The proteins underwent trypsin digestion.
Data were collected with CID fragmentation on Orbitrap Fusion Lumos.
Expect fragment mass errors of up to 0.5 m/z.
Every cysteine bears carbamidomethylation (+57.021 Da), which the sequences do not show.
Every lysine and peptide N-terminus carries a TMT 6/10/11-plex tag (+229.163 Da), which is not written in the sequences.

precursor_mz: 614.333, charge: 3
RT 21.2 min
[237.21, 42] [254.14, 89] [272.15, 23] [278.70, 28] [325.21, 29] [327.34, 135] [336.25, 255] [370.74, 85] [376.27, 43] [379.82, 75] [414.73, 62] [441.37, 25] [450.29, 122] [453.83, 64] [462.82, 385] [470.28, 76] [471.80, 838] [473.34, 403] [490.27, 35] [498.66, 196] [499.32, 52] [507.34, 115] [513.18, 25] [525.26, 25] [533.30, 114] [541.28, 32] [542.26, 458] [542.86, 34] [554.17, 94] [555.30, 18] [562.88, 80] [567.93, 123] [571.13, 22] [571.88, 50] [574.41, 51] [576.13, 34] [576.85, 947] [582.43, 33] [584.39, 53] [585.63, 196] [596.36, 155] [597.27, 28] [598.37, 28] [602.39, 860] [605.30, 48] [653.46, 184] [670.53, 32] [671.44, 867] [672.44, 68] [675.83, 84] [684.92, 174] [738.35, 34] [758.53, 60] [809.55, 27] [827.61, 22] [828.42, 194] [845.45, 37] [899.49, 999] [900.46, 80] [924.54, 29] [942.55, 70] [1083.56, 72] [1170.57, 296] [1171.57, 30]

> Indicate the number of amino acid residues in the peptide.
The peptide is 14 residues long.

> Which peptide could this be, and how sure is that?
PNNSGEAPSSPTPK 0.99

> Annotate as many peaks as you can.
m/z 237.21: y2^2
m/z 327.34: b1
m/z 336.25: y4^2
m/z 376.27: y1
m/z 379.82: y5^2
m/z 450.29: b7^2
m/z 462.82: y7-H2O^2
m/z 471.80: y7^2
m/z 473.34: y2
m/z 507.34: y8^2
m/z 533.30: b9-H2O^2
m/z 542.26: b9^2
m/z 555.30: b3
m/z 562.88: y9-H2O^2
m/z 571.88: y9^2
m/z 574.41: y3
m/z 576.85: b10-H2O^2
m/z 585.63: b10^2
m/z 653.46: y4-H2O
m/z 671.44: y4
m/z 672.44: y4 isotope
m/z 675.83: b12-H2O^2
m/z 684.92: b12^2
m/z 758.53: y5
m/z 828.42: b6
m/z 845.45: y6
m/z 899.49: b7
m/z 900.46: b7 isotope
m/z 924.54: y7-H2O
m/z 942.55: y7
m/z 1083.56: b9
m/z 1170.57: b10
m/z 1171.57: b10 isotope

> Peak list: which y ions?
y1, y2, y3, y4, y5, y6, y7, y8 and y9.

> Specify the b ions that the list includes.
b1, b3, b6, b7, b9, b10 and b12.

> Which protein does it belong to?
DNA ligase 3 (LIG3, P49916), residues 233 to 246.